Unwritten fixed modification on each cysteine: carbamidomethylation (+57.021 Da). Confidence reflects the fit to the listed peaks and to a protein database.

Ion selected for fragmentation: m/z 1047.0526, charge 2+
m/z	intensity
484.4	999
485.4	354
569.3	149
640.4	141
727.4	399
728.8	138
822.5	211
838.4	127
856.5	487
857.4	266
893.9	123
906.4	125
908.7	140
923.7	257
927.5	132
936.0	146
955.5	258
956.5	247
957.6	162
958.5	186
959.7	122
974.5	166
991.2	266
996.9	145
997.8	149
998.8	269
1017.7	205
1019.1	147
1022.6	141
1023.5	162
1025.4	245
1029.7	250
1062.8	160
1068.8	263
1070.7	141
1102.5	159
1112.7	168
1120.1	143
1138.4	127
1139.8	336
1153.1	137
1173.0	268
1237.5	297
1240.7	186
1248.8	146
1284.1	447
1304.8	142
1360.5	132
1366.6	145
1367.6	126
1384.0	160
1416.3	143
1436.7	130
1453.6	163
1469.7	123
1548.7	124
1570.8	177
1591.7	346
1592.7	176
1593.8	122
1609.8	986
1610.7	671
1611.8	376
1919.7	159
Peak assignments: 484.4 -> y4, 1609.8 -> b16, 1610.7 -> b16 isotope, 856.5 -> y8, 727.4 -> y7, 485.4 -> y4 isotope, 1591.7 -> b16-H2O, 1139.8 -> y11, 1237.5 -> b12, 857.4 -> y8 isotope, 1068.8 -> y10, 955.5 -> y9, 1025.4 -> b10, 1240.7 -> y12, 1592.7 -> b16-H2O isotope, 1453.6 -> b14, 1366.6 -> b13, 640.4 -> y6, 1138.4 -> b11, 838.4 -> y8-H2O, 1367.6 -> b13 isotope
Top hit: TMAISDYATALVESGVPVIR (confidence 0.90)
Calculated monoisotopic mass: 2092.0874 Da | Precursor neutral mass: 2092.091 Da

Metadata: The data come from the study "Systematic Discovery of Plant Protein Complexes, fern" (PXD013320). Species sampled: Ceratopteris richardii. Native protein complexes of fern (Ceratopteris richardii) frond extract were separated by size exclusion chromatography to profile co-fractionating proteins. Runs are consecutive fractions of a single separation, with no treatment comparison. The sample: run type: fraction series; material: frond extract; extract: native extract, size exclusion chromatography. The protease used was trypsin. The instrument used was Orbitrap Fusion. Fragment m/z values are accurate only to about 0.5.